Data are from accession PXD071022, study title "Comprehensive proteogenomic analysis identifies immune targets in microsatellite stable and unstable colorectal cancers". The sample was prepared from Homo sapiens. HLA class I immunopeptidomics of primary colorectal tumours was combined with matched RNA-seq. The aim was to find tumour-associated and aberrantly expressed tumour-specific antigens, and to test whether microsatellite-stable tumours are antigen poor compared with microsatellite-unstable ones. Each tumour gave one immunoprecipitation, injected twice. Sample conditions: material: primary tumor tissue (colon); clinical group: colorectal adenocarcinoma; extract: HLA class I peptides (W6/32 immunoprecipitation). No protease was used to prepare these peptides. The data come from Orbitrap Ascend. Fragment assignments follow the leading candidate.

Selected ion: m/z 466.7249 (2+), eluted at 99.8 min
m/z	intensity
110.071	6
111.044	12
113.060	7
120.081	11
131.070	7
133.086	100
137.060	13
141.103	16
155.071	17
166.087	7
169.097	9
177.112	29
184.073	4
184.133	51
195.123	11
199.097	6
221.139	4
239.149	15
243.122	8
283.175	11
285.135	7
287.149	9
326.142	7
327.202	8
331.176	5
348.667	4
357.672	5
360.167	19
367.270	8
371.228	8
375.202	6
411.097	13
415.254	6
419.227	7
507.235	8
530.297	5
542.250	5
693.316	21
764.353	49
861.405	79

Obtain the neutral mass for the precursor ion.
That works out to 931.435 Da: (m/z − 1.00728) × 2.

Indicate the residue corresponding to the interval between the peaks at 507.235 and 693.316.
Peak-to-peak difference 186.081; matches tryptophan (W), residue mass 186.079.

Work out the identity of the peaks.
166.09 is y1 +F, 360.17 is y3 +HG, 507.24 is y4 +F, 693.32 is y5 +W, 764.35 is y6 +A, 861.41 is y7 +P, 169.10 is b2 +AP, 141.10 is a2, 542.25 is AWFH internal, 110.07 is imm(H), 120.08 is imm(F)

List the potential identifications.
APAWFHGF, probability 99%

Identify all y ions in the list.
y1, y3, y4, y5, y6 and y7.